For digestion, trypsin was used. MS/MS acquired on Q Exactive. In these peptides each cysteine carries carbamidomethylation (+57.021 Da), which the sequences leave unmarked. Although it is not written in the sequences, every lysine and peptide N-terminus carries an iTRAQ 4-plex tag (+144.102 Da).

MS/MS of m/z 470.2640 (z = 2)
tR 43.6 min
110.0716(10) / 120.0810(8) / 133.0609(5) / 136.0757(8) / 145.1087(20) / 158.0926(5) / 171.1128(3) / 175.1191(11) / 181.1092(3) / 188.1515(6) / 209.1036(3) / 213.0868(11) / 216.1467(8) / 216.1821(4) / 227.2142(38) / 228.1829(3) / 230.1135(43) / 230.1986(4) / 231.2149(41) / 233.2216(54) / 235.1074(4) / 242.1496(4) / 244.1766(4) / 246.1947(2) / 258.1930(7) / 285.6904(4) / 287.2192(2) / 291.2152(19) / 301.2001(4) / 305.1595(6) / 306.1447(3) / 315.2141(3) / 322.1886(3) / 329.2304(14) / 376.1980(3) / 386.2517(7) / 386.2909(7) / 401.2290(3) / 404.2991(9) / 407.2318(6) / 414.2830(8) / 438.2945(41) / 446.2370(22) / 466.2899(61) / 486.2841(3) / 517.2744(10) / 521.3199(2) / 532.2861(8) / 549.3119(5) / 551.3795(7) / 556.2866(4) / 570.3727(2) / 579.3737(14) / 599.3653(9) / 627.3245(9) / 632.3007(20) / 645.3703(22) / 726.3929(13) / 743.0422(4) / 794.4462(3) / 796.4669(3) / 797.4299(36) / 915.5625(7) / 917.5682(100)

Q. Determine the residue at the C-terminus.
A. Asparagine (N)

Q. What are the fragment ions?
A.
  466.2899 b3
  230.1135 y2
  438.2945 a3
  145.1087 whole tag
  329.2304 b2
  579.3737 b4
  213.0868 y2-NH3
  110.0716 Imm-H
  258.1930 b1
  551.3795 a4
  133.0609 y1
  230.1986 a1
  322.1886 internal AHI

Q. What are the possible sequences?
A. LAHIMPN
Confidence: 95%

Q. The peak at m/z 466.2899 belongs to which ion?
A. mz=466.2899; ion=b3; description=the first 3 residues (LAH), charge 1+

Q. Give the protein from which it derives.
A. Phosphoribosylaminoimidazole-succinocarboxamide synthase (purC, A0AB74E890), residues 62 to 68.

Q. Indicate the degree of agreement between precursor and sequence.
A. Compared with the calculated m/z (470.2638), the error amounts to +0.5 ppm.